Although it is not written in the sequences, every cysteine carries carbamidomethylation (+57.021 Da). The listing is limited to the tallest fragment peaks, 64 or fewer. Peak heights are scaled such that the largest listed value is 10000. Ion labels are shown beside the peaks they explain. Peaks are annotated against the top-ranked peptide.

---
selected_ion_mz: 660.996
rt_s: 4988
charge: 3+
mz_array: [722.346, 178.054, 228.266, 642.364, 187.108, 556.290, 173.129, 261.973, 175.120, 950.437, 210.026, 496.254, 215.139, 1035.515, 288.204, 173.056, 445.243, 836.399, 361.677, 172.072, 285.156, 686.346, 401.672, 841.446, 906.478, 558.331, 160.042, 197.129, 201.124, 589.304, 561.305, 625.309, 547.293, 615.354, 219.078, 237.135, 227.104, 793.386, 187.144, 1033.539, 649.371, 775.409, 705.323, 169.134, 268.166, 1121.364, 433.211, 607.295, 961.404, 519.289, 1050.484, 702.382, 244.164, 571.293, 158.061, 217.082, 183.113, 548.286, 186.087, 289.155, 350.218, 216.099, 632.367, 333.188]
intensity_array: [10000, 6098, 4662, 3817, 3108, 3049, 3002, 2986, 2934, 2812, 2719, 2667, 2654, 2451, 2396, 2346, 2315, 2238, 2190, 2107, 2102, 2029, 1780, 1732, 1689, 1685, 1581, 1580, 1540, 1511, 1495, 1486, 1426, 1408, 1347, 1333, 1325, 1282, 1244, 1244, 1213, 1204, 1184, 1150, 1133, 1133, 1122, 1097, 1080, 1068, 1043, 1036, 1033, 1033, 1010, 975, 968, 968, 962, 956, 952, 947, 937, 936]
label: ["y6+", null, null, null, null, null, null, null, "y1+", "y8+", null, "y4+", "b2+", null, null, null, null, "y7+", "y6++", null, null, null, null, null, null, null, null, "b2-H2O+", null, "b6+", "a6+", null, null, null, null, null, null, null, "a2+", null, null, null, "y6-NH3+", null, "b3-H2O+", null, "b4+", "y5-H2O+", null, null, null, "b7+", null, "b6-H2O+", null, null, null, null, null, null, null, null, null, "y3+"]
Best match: LTAM[Oxidation]GVLTDINNPEYSAR, 99%
Formula: C84H137N23O30S
Calculated mass: 1979.9622 Da
Explained intensity: 32%
Bond coverage: 10 of 17
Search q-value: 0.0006
Observed mass: 1979.966 Da

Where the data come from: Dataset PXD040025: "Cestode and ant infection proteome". The origin of the sample is Temnothorax nylanderi. Cleaved with trypsin. The instrument in this experiment was Q Exactive HF; ions were fragmented by HCD.